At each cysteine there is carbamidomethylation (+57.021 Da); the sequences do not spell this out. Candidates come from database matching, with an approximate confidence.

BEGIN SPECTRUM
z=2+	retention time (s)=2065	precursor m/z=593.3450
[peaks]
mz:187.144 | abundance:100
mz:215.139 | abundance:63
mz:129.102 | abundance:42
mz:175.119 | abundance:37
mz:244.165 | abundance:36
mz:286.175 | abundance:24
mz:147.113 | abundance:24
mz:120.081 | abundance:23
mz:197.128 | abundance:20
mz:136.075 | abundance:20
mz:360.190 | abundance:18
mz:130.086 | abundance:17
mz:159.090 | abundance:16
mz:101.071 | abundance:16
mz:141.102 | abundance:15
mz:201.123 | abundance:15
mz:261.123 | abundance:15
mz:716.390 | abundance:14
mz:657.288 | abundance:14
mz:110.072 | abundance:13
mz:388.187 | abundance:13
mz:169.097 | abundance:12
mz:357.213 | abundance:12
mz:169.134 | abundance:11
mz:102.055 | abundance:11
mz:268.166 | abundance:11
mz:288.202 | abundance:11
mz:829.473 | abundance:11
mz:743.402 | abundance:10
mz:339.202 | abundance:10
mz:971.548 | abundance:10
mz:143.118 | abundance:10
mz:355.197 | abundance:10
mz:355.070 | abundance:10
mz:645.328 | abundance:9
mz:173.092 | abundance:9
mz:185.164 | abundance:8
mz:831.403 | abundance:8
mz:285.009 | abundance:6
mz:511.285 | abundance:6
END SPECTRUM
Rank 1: TLAALTATAQPK
Confidence in the match: high
Modified residues: none; Mass error: -0.9 ppm; Bond coverage: 6 of 11; Source protein: acetylornithine transaminase (PHATRDRAFT_50577, B7GEJ6); Taxon: Phaeodactylum tricornutum
Peak assignments:
  187.144 a2
  215.139 b2
  129.102 y1-H2O
  244.165 y2
  286.175 b3
  147.113 y1
  197.128 b2-H2O
  130.086 y1-NH3
  101.071 Q immonium
  716.390 y7
  357.213 b4
  268.166 b3-H2O
  829.473 y8
  339.202 b4-H2O
  971.548 y10
  355.197 y3-NH3
  173.092 int TA

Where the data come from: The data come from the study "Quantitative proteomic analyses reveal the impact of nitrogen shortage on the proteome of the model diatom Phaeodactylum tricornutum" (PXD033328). Sample: Phaeodactylum tricornutum. Digestion: trypsin. The fragmentation method was HCD, and the measurements were made on Q Exactive HF.